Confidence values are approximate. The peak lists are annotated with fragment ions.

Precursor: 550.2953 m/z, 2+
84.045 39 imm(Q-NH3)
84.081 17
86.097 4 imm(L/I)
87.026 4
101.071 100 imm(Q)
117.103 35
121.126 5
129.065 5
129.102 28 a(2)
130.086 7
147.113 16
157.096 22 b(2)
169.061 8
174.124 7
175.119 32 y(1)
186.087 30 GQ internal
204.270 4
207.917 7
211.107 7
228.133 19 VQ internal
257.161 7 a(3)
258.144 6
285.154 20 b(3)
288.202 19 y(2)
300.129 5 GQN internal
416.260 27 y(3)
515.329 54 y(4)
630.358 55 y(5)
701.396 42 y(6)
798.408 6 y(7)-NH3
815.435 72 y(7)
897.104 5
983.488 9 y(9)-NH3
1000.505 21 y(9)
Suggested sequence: VGQNADVQIR (very strong, 99%)
PTMs: none
Theoretical neutral mass: 1098.5782 Da
Precursor mass error: -1.9 ppm
Explained intensity: 82%
Bonds covered: 9 of 9
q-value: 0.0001
Organism: Taeniopygia guttata
Neutral mass: 1098.576 Da

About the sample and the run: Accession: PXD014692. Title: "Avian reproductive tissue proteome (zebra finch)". The sample comes from Taeniopygia guttata. The study characterises the germline-restricted chromosome (GRC) of the zebra finch and tests whether GRC-linked gene paralogs are translated. Testes from seven males and ovaries from two females were analysed by gel-fractionated shotgun proteomics, searching for peptides specific to GRC-linked versus autosomal paralogs. The sample: run type: fraction series; extract: RIPA buffer protein extract, SDS-PAGE in-gel tryptic digest. Cleaved with trypsin. Spectra from Q Exactive, fragmentation method HCD.